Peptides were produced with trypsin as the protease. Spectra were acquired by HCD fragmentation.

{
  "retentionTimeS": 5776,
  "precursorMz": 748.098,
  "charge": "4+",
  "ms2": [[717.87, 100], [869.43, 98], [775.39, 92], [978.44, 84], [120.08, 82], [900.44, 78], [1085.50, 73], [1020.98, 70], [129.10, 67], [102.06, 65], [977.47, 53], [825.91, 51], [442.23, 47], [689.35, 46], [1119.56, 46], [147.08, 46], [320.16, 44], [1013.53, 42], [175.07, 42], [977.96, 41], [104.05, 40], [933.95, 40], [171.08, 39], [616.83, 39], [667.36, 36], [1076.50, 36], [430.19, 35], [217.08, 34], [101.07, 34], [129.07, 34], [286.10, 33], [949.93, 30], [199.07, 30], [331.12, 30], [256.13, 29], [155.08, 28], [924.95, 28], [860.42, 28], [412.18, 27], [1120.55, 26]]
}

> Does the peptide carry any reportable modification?
Yes. Modification(s): deamidation on N15.

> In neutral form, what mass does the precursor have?
By the relation M = (m/z − 1.00728) × 4, M is 2988.363 Da.

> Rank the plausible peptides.
SSSSVQLMESSESTN[Deamidated]TTIEDEDTKVRK
Posterior probability: 99%

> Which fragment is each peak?
y9 = 1119.56, y10 2+ = 616.83, y11 2+ = 667.36, y12 2+ = 717.87, y13 2+ = 775.39, y14 2+ = 825.91, y15 2+ = 869.43, y16 2+ = 933.95, y17 2+ = 977.47, y18 2+ = 1020.98, y19 2+ = 1085.50, b2 = 175.07, b7 = 689.35, y1-H2O = 129.10, y15-H2O 2+ = 860.42, y16-H2O 2+ = 924.95, y19-H2O 2+ = 1076.50, b4-H2O = 331.12, b5-H2O = 430.19, a2 = 147.08, internal ES-H2O = 199.07, internal ES = 217.08, imm. Q = 101.07, imm. E = 102.06, imm. M = 104.05